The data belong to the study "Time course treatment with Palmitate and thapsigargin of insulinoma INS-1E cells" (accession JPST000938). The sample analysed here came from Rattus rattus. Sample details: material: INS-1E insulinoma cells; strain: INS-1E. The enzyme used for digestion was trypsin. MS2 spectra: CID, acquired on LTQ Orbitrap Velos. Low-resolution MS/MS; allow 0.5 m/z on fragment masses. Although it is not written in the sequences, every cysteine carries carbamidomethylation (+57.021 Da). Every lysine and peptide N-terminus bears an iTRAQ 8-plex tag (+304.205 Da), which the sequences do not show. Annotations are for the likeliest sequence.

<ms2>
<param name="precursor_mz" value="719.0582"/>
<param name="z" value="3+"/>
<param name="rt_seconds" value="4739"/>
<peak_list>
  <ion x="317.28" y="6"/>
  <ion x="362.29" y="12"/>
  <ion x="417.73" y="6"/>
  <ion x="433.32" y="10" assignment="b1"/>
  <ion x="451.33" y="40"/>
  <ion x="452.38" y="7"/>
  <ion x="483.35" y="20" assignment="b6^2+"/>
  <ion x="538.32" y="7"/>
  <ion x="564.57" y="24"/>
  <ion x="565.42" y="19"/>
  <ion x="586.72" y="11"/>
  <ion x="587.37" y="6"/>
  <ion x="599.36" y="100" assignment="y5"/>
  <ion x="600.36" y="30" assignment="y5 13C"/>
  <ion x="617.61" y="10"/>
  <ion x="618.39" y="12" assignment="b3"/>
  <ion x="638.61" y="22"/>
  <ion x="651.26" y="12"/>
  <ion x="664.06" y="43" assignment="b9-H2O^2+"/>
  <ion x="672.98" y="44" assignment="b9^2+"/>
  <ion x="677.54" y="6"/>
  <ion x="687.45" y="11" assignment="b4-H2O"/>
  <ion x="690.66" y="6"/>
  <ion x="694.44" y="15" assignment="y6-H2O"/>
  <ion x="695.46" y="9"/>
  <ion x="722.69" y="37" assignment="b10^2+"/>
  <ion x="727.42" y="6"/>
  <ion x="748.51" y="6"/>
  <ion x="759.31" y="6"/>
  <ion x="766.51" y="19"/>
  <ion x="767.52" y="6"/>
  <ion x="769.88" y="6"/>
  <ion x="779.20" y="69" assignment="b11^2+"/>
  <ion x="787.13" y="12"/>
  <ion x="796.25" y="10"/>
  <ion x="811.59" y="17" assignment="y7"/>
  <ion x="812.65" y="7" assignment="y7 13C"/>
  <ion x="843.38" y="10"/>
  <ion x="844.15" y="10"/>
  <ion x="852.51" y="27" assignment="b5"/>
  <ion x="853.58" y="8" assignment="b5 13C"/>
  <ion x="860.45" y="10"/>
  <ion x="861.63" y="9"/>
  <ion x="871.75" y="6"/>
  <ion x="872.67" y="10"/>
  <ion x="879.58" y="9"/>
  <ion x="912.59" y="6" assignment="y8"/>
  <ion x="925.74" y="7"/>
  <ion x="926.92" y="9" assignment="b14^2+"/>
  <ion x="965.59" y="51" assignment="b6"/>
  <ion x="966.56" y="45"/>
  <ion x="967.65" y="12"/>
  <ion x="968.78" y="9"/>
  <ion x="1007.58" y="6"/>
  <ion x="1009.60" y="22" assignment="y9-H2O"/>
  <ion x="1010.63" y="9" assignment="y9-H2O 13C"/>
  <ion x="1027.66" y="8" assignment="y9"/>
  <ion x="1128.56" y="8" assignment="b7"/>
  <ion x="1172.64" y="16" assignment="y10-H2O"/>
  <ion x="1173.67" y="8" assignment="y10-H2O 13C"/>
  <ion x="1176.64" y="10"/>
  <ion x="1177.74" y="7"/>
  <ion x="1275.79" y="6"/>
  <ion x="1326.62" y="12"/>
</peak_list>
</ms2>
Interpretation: QNASFLYDTVLPVVER - 99%
Modified residues: only the fixed ones
Theoretical neutral mass: 2154.1628 Da
Error: -4.6 ppm
Matched intensity: 56%
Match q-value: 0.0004
Precursor neutral mass: 2154.153 Da
Residues whose order the peaks leave open: N2-A3, S4-F5, P12-V14, E15-R16